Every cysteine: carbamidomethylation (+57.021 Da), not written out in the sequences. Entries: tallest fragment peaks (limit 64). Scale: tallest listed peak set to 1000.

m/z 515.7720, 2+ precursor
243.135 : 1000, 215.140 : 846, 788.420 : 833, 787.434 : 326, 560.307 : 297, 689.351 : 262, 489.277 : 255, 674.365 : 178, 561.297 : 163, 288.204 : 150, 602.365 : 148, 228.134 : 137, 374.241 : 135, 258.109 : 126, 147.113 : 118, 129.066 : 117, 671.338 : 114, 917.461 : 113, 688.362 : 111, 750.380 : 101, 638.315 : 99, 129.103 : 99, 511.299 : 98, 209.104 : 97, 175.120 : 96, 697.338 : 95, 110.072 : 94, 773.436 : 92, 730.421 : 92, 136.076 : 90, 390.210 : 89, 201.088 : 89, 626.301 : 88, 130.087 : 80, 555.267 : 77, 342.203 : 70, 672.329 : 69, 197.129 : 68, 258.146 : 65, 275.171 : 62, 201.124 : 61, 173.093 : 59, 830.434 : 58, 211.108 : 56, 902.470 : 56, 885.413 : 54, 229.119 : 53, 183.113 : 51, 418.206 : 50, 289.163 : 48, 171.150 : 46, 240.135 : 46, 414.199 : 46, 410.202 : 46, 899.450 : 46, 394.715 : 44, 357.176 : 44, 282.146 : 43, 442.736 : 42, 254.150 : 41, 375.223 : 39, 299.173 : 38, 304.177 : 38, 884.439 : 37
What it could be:
* LEVQ(+0.98)ADVQK 0.90
Modified residues: deamidation on Q4 | Elemental formula: C44H75N11O17 | Precursor mass error: -4.6 ppm | Intensity explained: 56% | Cleavages seen: 7 of 8 | Neutral mass: 1029.529 Da | Stretches of unproven order: A5-D6
Explained peaks: 129.103 y1-H2O | 130.087 y1-NH3 | 147.113 y1 | 173.093 int Q(+0.98)A-CO | 201.088 int Q(+0.98)A | 201.124 int EV-CO | 211.108 int EV-H2O | 215.140 a2 | 228.134 int VQ | 229.119 int EV | 243.135 b2 | 258.146 y2-NH3 | 275.171 y2 | 342.203 b3 | 374.241 y3 | 394.715 y7²⁺ | 414.199 int ADVQ | 560.307 y5 | 671.338 y6-H2O | 689.351 y6 | 788.420 y7 | 884.439 b8 | 899.450 y8-H2O | 917.461 y8

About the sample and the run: Sample: Homo sapiens. enzyme=trypsin. Fragmented by HCD.